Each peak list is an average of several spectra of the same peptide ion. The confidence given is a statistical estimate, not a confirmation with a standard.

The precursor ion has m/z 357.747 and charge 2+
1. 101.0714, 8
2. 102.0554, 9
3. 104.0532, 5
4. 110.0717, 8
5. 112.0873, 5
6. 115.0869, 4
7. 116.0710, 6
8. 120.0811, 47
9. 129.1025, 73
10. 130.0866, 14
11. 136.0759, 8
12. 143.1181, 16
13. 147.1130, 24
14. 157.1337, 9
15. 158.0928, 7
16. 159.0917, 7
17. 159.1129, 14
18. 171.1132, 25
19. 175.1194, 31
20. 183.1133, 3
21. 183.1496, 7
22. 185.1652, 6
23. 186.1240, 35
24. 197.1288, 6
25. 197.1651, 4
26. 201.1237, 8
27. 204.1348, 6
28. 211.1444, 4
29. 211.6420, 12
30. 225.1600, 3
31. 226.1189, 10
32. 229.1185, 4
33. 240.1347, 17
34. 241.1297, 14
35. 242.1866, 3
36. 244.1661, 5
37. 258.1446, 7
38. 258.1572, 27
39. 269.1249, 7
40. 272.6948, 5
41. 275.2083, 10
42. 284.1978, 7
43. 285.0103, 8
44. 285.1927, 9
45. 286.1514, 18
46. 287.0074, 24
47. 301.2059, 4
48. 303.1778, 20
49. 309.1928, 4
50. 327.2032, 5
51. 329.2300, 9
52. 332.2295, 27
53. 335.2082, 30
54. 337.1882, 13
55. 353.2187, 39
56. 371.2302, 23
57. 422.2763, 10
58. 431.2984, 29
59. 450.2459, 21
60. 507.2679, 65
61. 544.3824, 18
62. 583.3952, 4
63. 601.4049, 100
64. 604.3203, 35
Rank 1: IGLVGKK
How sure: very high
Modified residues: none | Formula: C33H63N9O8 | Intensity explained: 36% | Backbone bonds with an ion: 6 of 6 | Protein's organism: Escherichia coli | Order not fixed by the main ion series: none
Peak identities: 129.1025: y1-H2O | 130.0866: y1-NH3 | 143.1181: a2 | 147.1130: y1 | 171.1132: b2 | 272.6948: y5++ | 275.2083: y2 | 284.1978: b3 | 285.1927: internal VGK | 301.2059: y6++ | 327.2032: internal GLVG | 332.2295: y3 | 422.2763: b5-H2O | 431.2984: y4 | 544.3824: y5 | 601.4049: y6

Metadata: The sample was obtained from Escherichia coli. Fragmentation was done with HCD.